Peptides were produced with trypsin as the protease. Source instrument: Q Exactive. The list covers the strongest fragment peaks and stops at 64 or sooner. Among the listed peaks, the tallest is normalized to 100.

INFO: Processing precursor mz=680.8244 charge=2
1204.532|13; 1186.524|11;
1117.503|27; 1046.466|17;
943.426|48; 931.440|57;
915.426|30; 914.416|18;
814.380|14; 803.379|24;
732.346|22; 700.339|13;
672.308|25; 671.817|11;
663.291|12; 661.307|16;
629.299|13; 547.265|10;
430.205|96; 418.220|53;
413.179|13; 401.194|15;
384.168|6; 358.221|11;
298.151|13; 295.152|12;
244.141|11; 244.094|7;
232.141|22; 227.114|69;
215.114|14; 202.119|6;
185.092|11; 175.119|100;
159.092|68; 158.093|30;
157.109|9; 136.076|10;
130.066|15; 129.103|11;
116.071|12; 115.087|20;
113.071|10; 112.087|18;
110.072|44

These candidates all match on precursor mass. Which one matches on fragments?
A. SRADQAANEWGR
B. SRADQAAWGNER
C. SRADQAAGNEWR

Result: A, SRADQAANEWGR.

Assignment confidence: 0.99
Assigned peaks: Imm-R-NH3 at 112.087 | y1-H2O at 157.109 | y1-NH3 at 158.093 | Imm-W at 159.092 | y1 at 175.119 | y2-NH3 at 215.114 | b2-NH3 at 227.114 | y2 at 232.141 | int DQ at 244.094 | b2 at 244.141 | b3-NH3 at 298.151 | y3-NH3 at 401.194 | b4-NH3 at 413.179 | y3 at 418.220 | b4 at 430.205 | y4 at 547.265 | b6 at 629.299 | y5 at 661.307 | precursor-H2O^2+ at 671.817 | precursor-NH3^2+ at 672.308 | b7 at 700.339 | y6 at 732.346 | y7 at 803.379 | b8 at 814.380 | y8-NH3 at 914.416 | a9 at 915.426 | y8 at 931.440 | b9 at 943.426 | y9 at 1046.466 | y10 at 1117.503 | b11 at 1186.524